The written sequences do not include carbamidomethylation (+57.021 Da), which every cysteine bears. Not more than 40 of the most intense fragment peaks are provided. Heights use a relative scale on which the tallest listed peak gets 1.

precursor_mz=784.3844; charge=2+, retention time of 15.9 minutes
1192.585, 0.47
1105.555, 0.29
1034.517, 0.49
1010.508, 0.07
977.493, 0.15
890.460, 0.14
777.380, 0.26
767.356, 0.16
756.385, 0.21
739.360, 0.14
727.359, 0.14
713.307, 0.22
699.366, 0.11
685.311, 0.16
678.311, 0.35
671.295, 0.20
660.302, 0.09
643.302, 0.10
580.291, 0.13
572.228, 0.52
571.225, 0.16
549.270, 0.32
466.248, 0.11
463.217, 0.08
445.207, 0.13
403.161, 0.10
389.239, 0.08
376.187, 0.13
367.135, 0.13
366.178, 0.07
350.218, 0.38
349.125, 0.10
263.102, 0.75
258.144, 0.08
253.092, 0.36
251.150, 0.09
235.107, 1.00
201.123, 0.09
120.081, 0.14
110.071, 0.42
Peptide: DFLSAGSLVECLEK (confidence 99%)
Modifications: only the fixed ones
Chemical formula: C68H110N16O24S
Calculated mass: 1566.7600 Da
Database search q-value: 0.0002
Neutral mass: 1566.754 Da
Residues the ladder does not order: D1-F2, L12-K14
Assigned peaks: 120.081 imm F; 201.123 int LS; 235.107 a2; 258.144 y2-H2O; 263.102 b2; 376.187 b3; 389.239 y3; 403.161 int ECL; 445.207 b4-H2O; 463.217 b4; 549.270 y4; 660.302 b7-H2O; 678.311 b7; 777.380 y6; 890.460 b9; 977.493 y8; 1034.517 y9; 1105.555 y10; 1192.585 y11

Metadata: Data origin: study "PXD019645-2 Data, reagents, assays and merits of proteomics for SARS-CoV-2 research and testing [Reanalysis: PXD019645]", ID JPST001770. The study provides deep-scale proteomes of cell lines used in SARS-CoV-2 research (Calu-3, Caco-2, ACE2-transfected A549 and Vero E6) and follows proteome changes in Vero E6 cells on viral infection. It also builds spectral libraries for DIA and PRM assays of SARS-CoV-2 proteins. Digestion was done with trypsin. Recorded on Orbitrap Fusion Lumos.